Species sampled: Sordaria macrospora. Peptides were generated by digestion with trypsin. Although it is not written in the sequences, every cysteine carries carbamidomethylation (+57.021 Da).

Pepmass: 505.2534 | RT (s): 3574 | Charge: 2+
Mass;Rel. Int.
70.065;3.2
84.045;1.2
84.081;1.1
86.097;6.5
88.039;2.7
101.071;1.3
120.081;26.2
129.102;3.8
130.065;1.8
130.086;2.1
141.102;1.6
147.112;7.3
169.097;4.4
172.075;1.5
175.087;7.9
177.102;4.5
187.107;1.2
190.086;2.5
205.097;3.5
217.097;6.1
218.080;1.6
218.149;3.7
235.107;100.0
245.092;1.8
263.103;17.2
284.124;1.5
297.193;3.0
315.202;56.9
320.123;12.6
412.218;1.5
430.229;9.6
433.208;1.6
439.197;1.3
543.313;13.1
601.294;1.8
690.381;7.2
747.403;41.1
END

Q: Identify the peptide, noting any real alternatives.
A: DFGFIDPAK (confidence 99%)

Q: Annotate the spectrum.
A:
a2: 235.107
y3: 315.202
y7: 747.403
imm F: 120.081
b2: 263.103
y5: 543.313
b3: 320.123
y4: 430.229
y1: 147.112
y6: 690.381
imm L/I: 86.097
int FG-CO: 177.102
int PA: 169.097
y1-H2O: 129.102
y2: 218.149
int FG: 205.097
imm P: 70.065
y3-H2O: 297.193
a1: 88.039
y1-NH3: 130.086
b2-H2O: 245.092
int PA-CO: 141.102
int GFID: 433.208
int DPA: 284.124
y4-H2O: 412.218
imm K-NH3: 84.081